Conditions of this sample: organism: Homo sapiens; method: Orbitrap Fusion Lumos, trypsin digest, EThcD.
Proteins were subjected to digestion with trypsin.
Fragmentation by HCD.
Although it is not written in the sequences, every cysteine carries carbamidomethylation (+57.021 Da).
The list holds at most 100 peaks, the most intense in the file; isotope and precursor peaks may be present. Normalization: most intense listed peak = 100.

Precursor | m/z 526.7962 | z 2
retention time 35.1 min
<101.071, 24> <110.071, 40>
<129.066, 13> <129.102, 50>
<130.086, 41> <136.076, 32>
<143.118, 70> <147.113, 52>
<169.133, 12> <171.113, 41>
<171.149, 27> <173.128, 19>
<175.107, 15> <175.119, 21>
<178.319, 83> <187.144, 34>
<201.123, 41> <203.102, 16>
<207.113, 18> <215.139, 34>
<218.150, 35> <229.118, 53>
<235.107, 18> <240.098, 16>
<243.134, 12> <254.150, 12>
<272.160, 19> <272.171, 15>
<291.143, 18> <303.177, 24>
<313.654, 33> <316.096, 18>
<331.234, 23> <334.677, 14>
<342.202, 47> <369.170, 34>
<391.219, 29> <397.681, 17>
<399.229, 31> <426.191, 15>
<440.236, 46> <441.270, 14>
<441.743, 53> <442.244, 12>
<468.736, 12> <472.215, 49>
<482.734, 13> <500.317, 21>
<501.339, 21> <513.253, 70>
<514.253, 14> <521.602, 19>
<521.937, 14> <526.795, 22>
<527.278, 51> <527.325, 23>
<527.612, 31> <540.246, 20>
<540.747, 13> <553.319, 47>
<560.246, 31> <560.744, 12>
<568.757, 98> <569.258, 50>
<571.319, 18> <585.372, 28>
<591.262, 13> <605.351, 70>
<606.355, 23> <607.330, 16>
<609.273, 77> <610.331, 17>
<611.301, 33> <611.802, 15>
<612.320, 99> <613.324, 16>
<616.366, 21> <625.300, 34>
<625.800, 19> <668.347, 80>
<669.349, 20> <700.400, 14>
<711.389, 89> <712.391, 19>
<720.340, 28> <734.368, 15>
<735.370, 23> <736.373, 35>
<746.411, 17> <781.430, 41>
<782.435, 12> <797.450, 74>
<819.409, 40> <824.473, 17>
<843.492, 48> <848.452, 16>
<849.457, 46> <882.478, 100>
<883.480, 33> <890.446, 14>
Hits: {"AVTLDLHAGR": 0.99}
PTMs: none
Calculated mass: 1051.5774 Da
Mass error: +0.4 ppm
Fragment ions: 110.07 H immonium, 143.12 a2+, 171.11 b2+, 175.12 y1+, 254.15 b3-H2O+, 272.16 b3+, 303.18 y3+, 334.68 y6++, 342.20 int(LDL), 391.22 y7++, 440.24 y4+, 441.74 y8++, 442.24 y8++ isotope, 526.80 p++, 553.32 y5+, 668.35 y6+, 669.35 y6+ isotope, 781.43 y7+, 782.44 y7+ isotope, 882.48 y8+, 883.48 y8+ isotope